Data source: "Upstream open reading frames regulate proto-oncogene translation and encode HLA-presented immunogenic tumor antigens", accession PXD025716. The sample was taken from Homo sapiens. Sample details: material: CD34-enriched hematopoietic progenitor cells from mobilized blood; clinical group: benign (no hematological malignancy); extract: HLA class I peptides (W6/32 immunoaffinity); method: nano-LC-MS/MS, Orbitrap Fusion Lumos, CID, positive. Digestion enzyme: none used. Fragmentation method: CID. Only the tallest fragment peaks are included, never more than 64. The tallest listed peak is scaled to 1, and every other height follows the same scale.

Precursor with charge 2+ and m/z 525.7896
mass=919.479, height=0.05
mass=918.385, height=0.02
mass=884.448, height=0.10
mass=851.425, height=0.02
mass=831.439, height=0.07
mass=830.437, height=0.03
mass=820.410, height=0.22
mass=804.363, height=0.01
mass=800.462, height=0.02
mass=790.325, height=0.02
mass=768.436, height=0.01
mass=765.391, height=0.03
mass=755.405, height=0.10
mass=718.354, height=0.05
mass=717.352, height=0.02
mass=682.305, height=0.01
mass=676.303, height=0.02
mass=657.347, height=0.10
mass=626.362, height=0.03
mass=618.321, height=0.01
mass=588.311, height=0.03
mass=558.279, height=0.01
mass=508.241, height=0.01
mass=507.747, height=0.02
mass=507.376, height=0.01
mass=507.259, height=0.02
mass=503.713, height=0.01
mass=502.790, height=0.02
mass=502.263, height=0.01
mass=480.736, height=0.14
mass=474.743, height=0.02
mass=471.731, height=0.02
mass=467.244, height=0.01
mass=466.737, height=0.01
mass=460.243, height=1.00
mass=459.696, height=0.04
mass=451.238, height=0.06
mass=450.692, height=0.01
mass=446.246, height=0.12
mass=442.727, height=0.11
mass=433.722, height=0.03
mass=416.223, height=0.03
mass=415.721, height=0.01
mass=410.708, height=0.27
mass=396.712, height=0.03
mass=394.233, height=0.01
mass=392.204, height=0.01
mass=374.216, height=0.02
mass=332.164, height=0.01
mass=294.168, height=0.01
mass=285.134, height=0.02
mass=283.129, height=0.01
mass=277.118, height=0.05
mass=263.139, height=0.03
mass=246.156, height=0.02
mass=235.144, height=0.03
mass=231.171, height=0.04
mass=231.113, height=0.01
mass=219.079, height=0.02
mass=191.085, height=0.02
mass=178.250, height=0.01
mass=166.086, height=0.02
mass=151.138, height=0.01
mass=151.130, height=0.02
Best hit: HRTYVYVL (high, 99%)
Modified residues: none
Calculated mass: 1049.5658 Da
Precursor error: -1.1 ppm
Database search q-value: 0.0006
Residues the ladder does not order: H1-R2, T3-Y4
Annotation:
mass=919.479, height=0.05 "b7"
mass=918.385, height=0.02 "?"
mass=884.448, height=0.10 "?"
mass=851.425, height=0.02 "?"
mass=831.439, height=0.07 "?"
mass=830.437, height=0.03 "?"
mass=820.410, height=0.22 "b6"
mass=804.363, height=0.01 "?"
mass=800.462, height=0.02 "?"
mass=790.325, height=0.02 "?"
mass=768.436, height=0.01 "?"
mass=765.391, height=0.03 "?"
mass=755.405, height=0.10 "?"
mass=718.354, height=0.05 "?"
mass=717.352, height=0.02 "?"
mass=682.305, height=0.01 "?"
mass=676.303, height=0.02 "?"
mass=657.347, height=0.10 "b5"
mass=626.362, height=0.03 "?"
mass=618.321, height=0.01 "?"
mass=588.311, height=0.03 "?"
mass=558.279, height=0.01 "b4"
mass=508.241, height=0.01 "?"
mass=507.747, height=0.02 "?"
mass=507.376, height=0.01 "?"
mass=507.259, height=0.02 "?"
mass=503.713, height=0.01 "?"
mass=502.790, height=0.02 "?"
mass=502.263, height=0.01 "?"
mass=480.736, height=0.14 "?"
mass=474.743, height=0.02 "?"
mass=471.731, height=0.02 "?"
mass=467.244, height=0.01 "?"
mass=466.737, height=0.01 "?"
mass=460.243, height=1.00 "b7^2"
mass=459.696, height=0.04 "?"
mass=451.238, height=0.06 "b7-H2O^2"
mass=450.692, height=0.01 "?"
mass=446.246, height=0.12 "?"
mass=442.727, height=0.11 "?"
mass=433.722, height=0.03 "?"
mass=416.223, height=0.03 "?"
mass=415.721, height=0.01 "?"
mass=410.708, height=0.27 "b6^2"
mass=396.712, height=0.03 "?"
mass=394.233, height=0.01 "y3"
mass=392.204, height=0.01 "?"
mass=374.216, height=0.02 "?"
mass=332.164, height=0.01 "?"
mass=294.168, height=0.01 "b2"
mass=285.134, height=0.02 "?"
mass=283.129, height=0.01 "?"
mass=277.118, height=0.05 "?"
mass=263.139, height=0.03 "internal YV"
mass=246.156, height=0.02 "?"
mass=235.144, height=0.03 "internal YV-CO"
mass=231.171, height=0.04 "y2"
mass=231.113, height=0.01 "?"
mass=219.079, height=0.02 "?"
mass=191.085, height=0.02 "?"
mass=178.250, height=0.01 "?"
mass=166.086, height=0.02 "?"
mass=151.138, height=0.01 "?"
mass=151.130, height=0.02 "?"